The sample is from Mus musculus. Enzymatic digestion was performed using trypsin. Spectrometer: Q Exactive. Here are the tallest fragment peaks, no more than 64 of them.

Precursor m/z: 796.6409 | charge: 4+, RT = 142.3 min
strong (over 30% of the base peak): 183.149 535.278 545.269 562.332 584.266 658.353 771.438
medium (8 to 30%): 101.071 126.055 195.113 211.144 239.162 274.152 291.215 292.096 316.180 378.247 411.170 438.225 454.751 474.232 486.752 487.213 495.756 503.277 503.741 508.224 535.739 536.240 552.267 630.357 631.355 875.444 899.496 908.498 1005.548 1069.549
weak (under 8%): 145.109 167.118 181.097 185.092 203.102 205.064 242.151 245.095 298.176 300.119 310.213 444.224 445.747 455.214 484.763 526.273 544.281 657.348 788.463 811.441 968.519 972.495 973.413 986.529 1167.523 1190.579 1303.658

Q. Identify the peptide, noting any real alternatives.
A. [iTRAQ4plex]-EAEALLQSM[Oxidation]GLTTDSPIVPPPM[Oxidation]S[Phospho]PSSK[iTRAQ4plex] - confident

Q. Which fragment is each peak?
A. [(101.071, "Q immonium"), (145.109, "whole tag"), (167.118, "int PP-CO"), (183.149, "int PI-CO"), (185.092, "int SP"), (195.113, "int PP"), (203.102, "int TT"), (205.064, "int M[Oxidation]G"), (211.144, "int PI"), (242.151, "int LQ"), (245.095, "int PM[Oxidation]"), (274.152, "b1+"), (291.215, "y1+"), (292.096, "int SM[Oxidation]G"), (298.176, "int SPI"), (300.119, "int DSP"), (310.213, "int PIV"), (316.180, "y5-H3PO4++"), (378.247, "y2+"), (438.225, "y7-H3PO4++"), (455.214, "y7-CH4SO++"), (474.232, "b3+"), (486.752, "y8-H3PO4++"), (487.213, "y7++"), (503.741, "y8-CH4SO++"), (535.278, "y9-H3PO4++"), (535.739, "y8++"), (536.240, "y8++ M+1"), (545.269, "b4+"), (552.267, "y9-CH4SO++"), (562.332, "y4+"), (584.266, "y9++"), (630.357, "a5+"), (631.355, "y5-H3PO4+"), (658.353, "b5+"), (771.438, "b6+"), (875.444, "y7-H3PO4+"), (899.496, "b7+"), (968.519, "b8-H2O+"), (972.495, "y8-H3PO4+"), (973.413, "y7+"), (986.529, "b8+"), (1069.549, "y9-H3PO4+"), (1167.523, "y9+"), (1190.579, "b10+"), (1303.658, "b11+")]